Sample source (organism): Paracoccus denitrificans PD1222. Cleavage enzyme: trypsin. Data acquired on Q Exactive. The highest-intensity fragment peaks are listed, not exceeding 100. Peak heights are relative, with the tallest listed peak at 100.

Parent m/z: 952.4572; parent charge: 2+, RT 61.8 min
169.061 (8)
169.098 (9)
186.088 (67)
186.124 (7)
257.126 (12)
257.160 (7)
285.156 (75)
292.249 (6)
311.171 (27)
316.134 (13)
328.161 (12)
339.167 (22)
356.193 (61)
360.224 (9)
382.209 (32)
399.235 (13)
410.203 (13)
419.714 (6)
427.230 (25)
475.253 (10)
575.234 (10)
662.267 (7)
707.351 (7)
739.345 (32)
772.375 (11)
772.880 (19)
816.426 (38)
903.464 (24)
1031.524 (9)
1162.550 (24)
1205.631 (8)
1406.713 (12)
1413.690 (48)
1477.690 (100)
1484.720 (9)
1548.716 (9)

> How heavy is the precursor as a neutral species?
It comes to 1902.900 Da, via (m/z − 1.00728) × 2.

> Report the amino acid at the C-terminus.
Lysine, K.

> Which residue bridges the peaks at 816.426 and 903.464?
That is a gap of 87.038, so it matches serine (S) (residue mass 87.032).

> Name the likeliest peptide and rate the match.
ANVAAPAM[Oxidation]MQSPMLDAAAK
ID confidence: 95%
Other possibilities: ANVAAPAMM[Oxidation]QSPMLDAAAK, probability 5%

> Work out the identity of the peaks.
360.224 is y4; 475.253 is y5; 816.426 is y8; 903.464 is y9; 1031.524 is y10; 1162.550 is y11; 1477.690 is y14; 739.345 is y14 2+; 1548.716 is y15; 186.088 is b2; 285.156 is b3; 356.193 is b4; 427.230 is b5; 1413.690 is y14-CH4SO; 707.351 is y14-CH4SO 2+; 1484.720 is y15-CH4SO; 169.061 is b2-NH3; 339.167 is b4-NH3; 410.203 is b5-NH3; 257.160 is a3; 399.235 is a5; 169.098 is int. AP; 311.171 is int. AAPA; 316.134 is int. PAM[Oxidation]; 575.234 is int. PAM[Oxidation]MQ; 662.267 is int. PAM[Oxidation]MQS

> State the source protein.
Allergen V5/Tpx-1 family protein (Pden_2580, A1B573), residues 71 to 89.

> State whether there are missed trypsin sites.
Zero.